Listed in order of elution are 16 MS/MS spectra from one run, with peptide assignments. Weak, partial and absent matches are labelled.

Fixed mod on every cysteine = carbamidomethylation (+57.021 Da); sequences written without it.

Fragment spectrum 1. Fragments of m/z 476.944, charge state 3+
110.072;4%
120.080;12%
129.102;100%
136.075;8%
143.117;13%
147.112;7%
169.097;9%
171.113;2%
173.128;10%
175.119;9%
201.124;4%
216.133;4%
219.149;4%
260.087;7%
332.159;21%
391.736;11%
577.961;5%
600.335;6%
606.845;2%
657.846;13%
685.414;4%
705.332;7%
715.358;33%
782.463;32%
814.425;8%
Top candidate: SKPAYVPPKVWR via the M+1 peak [0.85]
Formula: C69H106N18O15
Intensity explained: 27%
Observed mass: 1427.810 Da (M+1 peak)
Order not fixed by the main ion series: S1-K2, P3-V6, P8-W11
Ion assignments:
136.08,Imm-Y
175.12,y1
216.13,b2
332.16,PAY internal
391.74,y6++
606.85,y10++
685.41,y5
782.46,y6

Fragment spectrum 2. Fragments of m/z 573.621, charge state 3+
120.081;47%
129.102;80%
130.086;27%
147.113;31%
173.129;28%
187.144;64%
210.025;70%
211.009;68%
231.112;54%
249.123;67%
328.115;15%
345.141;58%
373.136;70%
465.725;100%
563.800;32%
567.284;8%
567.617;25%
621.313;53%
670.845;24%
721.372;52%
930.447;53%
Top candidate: EFTVDKSCKEFTVK via the M+1 peak [0.90]
Formula: C76H120N18O25S
Intensity explained: 43%
Observed mass: 1717.841 Da (M+1 peak)
Order not fixed by the main ion series: E1-F2, K6-V13
Ion assignments:
120.08,Imm-F
129.10,y1-H2O
130.09,y1-NH3
147.11,y1
249.12,a2
563.80,y9++
567.28,parent-H2O+++
567.62,parent-NH3+++
621.31,y10++
670.85,y11++
721.37,y12++

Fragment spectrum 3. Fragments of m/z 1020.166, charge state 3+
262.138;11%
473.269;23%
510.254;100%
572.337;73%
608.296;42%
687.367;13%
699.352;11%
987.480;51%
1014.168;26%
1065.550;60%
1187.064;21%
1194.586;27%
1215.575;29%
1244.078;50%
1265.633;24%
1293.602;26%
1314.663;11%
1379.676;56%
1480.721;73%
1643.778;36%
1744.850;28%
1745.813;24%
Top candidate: VTGSKVN[+0.9840]GNEVEVTYTNAEGEQKITFDK [0.90]; else VTGSKVNGN[+0.9840]EVEVTYTNAEGEQKITFDK [0.05]
Formula: C131H208N34O50
Intensity explained: 94%
Observed mass: 3057.476 Da
Order not fixed by the main ion series: V1-K5, G8-E10, V11-E12, G20-I24, T25-F26, D27-K28
Ion assignments, assuming the first:
262.14,y2
473.27,b5
510.25,y4
572.34,b6
608.30,b12++
687.37,b7
699.35,b14-H2O++
987.48,b10
1014.17,parent-H2O+++
1065.55,y9
1194.59,y10
1215.58,b12
1244.08,y22++
1265.63,y11
1293.60,y23++
1314.66,b13
1379.68,y12
1480.72,y13
1643.78,y14
1744.85,y15

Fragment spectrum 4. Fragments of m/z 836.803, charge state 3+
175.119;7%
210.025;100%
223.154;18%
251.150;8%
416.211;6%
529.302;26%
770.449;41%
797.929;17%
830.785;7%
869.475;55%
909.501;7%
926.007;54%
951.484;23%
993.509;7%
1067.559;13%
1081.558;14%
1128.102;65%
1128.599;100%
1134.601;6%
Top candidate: TGKELKPGTVLRIDNDPWLVQK via the M+1 peak [0.35]; else TGKELKPGTVIRIDNDPWLVQK via the M+1 peak [0.15]; else TGKEIKPGTVLRIDNDPWLVQK via the M+1 peak [0.15]
Observed mass: 2507.387 Da (M+1 peak)
Ion assignments, assuming the first:
416.21,b4
529.30,b5
770.45,y6
830.79,parent-NH3+++
869.48,b16++
909.50,b17-NH3++
926.01,y16++

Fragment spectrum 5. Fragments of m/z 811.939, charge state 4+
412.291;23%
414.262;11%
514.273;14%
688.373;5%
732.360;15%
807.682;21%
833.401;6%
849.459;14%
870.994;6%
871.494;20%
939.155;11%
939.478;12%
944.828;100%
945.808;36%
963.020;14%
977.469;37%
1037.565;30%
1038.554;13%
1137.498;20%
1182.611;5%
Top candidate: KLGLPSTANSGGVHNLFVSHGVEDQAALIRR via the M+1 peak [0.55]
Observed mass: 3243.727 Da (M+1 peak)
Ion assignments:
412.29,b4
414.26,y7++
849.46,y15++
944.83,y27+++
963.02,y17++
1037.57,b21++

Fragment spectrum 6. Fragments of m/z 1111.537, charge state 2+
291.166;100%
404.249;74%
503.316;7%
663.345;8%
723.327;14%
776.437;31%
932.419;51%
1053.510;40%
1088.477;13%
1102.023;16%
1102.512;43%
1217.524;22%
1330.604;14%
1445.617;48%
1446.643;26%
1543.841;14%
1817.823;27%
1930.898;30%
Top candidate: DMSANREQGVEIDLCVIGSK via the M+1 peak [0.85]; else DM[+15.9949]AANREQGVEIDLCVIGSK via the M+1 peak [0.05]
Formula: C90H153N27O34S2
Intensity explained: 84%
Observed mass: 2221.059 Da (M+1 peak)
Order not fixed by the main ion series: M2-V10, G18-K20
Ion assignments, assuming the first:
291.17,y3
404.25,y4
503.32,y5
663.35,y6
723.33,b13++
776.44,y7
1053.51,y19++
1088.48,b10
1102.02,parent-H2O++
1102.51,parent-NH3++
1217.52,b11
1330.60,b12
1445.62,b13
1817.82,b16
1930.90,b17

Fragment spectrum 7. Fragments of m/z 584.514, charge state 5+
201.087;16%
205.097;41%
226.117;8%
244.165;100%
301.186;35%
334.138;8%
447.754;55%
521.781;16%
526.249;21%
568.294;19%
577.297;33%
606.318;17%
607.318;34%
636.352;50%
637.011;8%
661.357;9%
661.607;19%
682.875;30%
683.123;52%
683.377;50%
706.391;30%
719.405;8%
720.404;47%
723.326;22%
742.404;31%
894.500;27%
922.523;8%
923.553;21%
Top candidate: GFAPAEIDPIGYHAITKLEPADKPAAPK via the M+1 peak [0.60]
Observed mass: 2917.534 Da (M+1 peak)
Ion assignments:
201.09,AE internal
205.10,b2
244.17,y2
447.75,y9++
526.25,PAEID internal
636.35,y18+++
706.39,y20+++
894.50,y9

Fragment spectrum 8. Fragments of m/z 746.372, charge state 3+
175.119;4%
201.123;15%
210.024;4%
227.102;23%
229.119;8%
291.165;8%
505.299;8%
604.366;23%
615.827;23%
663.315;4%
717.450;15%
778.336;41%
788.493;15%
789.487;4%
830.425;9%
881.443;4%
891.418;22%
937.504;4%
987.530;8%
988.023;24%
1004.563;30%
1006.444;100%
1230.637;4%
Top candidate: DRYEVDIDPESEAIVTIGSK via the M+1 peak [0.95]; else DRYDVEIDPESEAIVTIGSK via the M+1 peak [0.05]
Formula: C96H154N24O37
Intensity explained: 87%
Observed mass: 2236.094 Da (M+1 peak)
Order not fixed by the main ion series: D1-V5, P9-E10, S11-E12, T16-I17, G18-K20
Ion assignments, assuming the first:
201.12,VT internal
227.10,PE internal
229.12,EV internal
291.17,y3
505.30,y5
604.37,y6
615.83,y12++
663.32,b5
717.45,y7
778.34,b6
788.49,y8
891.42,b7
987.53,y10-NH3
1004.56,y10
1006.44,b8
1230.64,y12

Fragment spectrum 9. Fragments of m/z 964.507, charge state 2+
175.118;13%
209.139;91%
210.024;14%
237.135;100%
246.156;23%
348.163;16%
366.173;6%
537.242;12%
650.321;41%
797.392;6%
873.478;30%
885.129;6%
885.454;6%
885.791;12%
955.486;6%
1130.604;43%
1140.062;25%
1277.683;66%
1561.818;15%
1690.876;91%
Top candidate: HVEGNIFGSIGSGLAIEAR via the M+1 peak [0.90]
Formula: C84H135N25O27
Intensity explained: 90%
Observed mass: 1926.999 Da (M+1 peak)
Order not fixed by the main ion series: H1-V2, G4-N5, G8-I10, G11-E17
Ion assignments:
175.12,y1
209.14,a2
237.14,b2
246.16,y2
348.16,b3-H2O
366.17,b3
537.24,b5
650.32,b6
797.39,b7
873.48,y9
955.49,parent-NH3++
1130.60,y12
1277.68,y13
1561.82,y16
1690.88,y17

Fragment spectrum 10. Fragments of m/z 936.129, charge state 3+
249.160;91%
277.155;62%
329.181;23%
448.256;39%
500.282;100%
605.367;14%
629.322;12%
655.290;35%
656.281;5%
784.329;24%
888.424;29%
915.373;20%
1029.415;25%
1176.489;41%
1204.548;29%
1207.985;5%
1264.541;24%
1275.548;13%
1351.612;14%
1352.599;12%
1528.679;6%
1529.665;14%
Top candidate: SGIAIAGIAGDQQSALFGQMCVEPGQAK via the M+2 peak [0.60]
Observed mass: 2805.365 Da (M+2 peak)
Ion assignments:
329.18,b4
500.28,y5
629.32,y6
888.42,y8
1204.55,y11
1351.61,y12

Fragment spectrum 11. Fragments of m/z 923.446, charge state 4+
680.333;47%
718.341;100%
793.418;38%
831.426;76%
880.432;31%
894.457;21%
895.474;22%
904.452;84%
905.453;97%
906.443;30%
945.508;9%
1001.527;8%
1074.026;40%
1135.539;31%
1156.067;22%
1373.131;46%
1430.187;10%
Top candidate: AQFYRDVPTGPFYGYNRPGVDASEGIIGNWWR via the M+2 peak [0.55]
Observed mass: 3689.755 Da (M+2 peak)
Ion assignments:
718.34,y5
831.43,y6
880.43,b7
1001.53,y8
1074.03,y19++
1135.54,b10
1373.13,b25++

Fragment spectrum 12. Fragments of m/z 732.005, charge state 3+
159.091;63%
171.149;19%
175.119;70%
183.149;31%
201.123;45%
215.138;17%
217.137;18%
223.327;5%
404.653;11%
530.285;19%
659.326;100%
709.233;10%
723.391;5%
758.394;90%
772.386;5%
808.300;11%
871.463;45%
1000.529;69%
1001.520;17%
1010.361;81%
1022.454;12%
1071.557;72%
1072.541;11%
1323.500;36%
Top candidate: HN[-17.0265]ACNEVSDIAELVEFAHR [0.35]; else HNACN[-17.0265]EVSDIAELVEFAHR [0.35]
Observed mass: 2192.993 Da
Ion assignments, assuming the first:
175.12,y1
404.65,b7++
530.29,y4
659.33,y5
709.23,b6
758.39,y6
808.30,b7
1000.53,y8
1010.36,b9
1071.56,y9

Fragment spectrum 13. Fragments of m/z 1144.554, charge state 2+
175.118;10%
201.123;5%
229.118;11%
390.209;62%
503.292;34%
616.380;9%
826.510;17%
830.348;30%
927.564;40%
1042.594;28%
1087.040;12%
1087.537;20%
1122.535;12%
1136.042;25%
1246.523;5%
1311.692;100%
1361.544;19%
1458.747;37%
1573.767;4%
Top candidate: none found
Observed mass: 2287.093 Da

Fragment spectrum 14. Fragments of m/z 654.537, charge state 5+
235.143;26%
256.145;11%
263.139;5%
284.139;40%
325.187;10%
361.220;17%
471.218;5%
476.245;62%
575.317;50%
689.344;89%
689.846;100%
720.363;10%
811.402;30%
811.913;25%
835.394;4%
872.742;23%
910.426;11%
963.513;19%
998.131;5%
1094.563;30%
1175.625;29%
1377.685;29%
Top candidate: LTQIGLKEEYPGTTNPFPWMSEIMDLKK via the M+2 peak [0.60]
Observed mass: 3267.649 Da (M+2 peak)
Ion assignments:
325.19,b3-H2O
471.22,PGTTN internal
689.34,y11++
689.85,y11++ isotope
811.40,y13++
963.51,y8
1094.56,y9
1175.63,b10
1377.69,y11

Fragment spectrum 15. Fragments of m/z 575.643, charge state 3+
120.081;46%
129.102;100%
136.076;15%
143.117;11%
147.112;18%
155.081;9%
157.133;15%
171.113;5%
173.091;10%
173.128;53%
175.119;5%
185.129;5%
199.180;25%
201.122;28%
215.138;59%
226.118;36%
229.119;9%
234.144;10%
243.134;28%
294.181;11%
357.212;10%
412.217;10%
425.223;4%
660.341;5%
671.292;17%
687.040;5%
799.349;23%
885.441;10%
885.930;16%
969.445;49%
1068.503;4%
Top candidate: ATALISVVGLQDMMFK via the M+1 peak [0.99]
Formula: C77H130N18O22S2
Intensity explained: 52%
Observed mass: 1723.907 Da (M+1 peak)
Order not fixed by the main ion series: A1-T2, A3-L4, I5-V7, G9-L10, D12-M13
Ion assignments:
120.08,Imm-F
129.10,y1-H2O
147.11,y1
155.08,b2-H2O
173.09,b2
226.12,b3-H2O
294.18,y2
357.21,b4
425.22,y3
671.29,y5
799.35,y6
969.45,y8
1068.50,y9

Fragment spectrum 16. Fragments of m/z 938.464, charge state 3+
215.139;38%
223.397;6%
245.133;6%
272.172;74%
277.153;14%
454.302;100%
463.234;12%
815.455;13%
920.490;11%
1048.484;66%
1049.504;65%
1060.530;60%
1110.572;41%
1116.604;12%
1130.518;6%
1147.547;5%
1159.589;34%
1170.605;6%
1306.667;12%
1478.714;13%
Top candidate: LYWLSTGAYTTSYSAVEFN[+0.9840]GFPPLK [0.55]
Observed mass: 2812.370 Da
Ion assignments:
277.15,b2
454.30,y4
463.23,b3
920.49,y8
1306.67,y12

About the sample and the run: Sample origin: Pseudomonas putida KT2440. Sample details: strain: PaW85 (KT2440 isogenic); material: whole cells; genotype: truA deletion; medium: M9 glucose + casamino acids; time: mid-log phase. The protein sample was treated with trypsin for digestion. Mass spectrometer used: LTQ Orbitrap XL.